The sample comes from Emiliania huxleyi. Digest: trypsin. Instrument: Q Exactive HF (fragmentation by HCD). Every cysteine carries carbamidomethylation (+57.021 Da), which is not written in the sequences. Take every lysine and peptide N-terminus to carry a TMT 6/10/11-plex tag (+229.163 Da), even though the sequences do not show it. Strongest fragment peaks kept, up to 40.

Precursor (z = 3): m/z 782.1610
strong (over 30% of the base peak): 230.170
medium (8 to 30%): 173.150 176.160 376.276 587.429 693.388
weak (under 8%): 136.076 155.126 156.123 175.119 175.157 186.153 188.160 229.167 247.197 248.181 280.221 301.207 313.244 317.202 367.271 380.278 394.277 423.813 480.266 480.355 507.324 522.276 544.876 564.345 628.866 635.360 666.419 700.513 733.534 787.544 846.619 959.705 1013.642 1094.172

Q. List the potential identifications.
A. KLSPENEELLKK
ID confidence: secure

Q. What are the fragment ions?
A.
- whole tag, 230.17
- y1, 376.28
- b1, 587.43
- b8(2+), 693.39
- y4(2+), 480.36
- b7(2+), 628.87
- b6(2+), 564.35
- y3(2+), 423.81
- y2, 733.53
- y3, 846.62
- b3, 787.54
- y4, 959.71
- y5(2+), 544.88
- y2(2+), 367.27
- b2, 700.51
- b3(2+), 394.28
- y7(2+), 666.42
- b5(2+), 507.32
- b5, 1013.64

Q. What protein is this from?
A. ATP synthase subunit alpha, chloroplastic (atpA, Q4G397), residues 481 to 492.